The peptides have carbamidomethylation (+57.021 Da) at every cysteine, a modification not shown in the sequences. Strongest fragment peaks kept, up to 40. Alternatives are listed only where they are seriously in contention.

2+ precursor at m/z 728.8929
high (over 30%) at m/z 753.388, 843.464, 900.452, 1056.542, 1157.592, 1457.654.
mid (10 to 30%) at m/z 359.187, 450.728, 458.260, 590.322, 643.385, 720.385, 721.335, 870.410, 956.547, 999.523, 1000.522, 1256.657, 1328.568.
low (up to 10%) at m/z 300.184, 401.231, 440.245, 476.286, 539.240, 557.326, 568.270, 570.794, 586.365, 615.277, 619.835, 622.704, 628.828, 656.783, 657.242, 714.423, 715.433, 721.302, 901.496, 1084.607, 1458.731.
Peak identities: 401.231 b4, 440.245 b5-18, 450.728 y7^2, 458.260 b5, 557.326 b6, 590.322 y5, 619.835 y11-18^2, 628.828 y11^2, 720.385 parent-17^2, 753.388 y6, 900.452 y7, 999.523 y8, 1056.542 y9, 1157.592 y10, 1256.657 y11
Matches:
  SLVTGVFYQTVSR - 0.99
Mods: none | Precursor mass error: -0.6 ppm | Share of listed intensity explained: 59% | Bonds covered: 7 of 12 | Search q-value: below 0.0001 | Residues whose order the peaks leave open: S1-L2, Q9-R13

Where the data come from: The study characterises the proteome of rainbow trout coelomic fluid and looks for proteins that explain why salmonid eggs stay viable after ovulation. Coelomic fluid from three salmonid species was compared with ovarian fluid from non-salmonid fishes. Rainbow trout coelomic fluid was also fractionated by gel filtration and anion exchange, and the fractions that preserved egg viability were analysed. Enzyme used for proteolysis: trypsin. The data come from timsTOF Pro.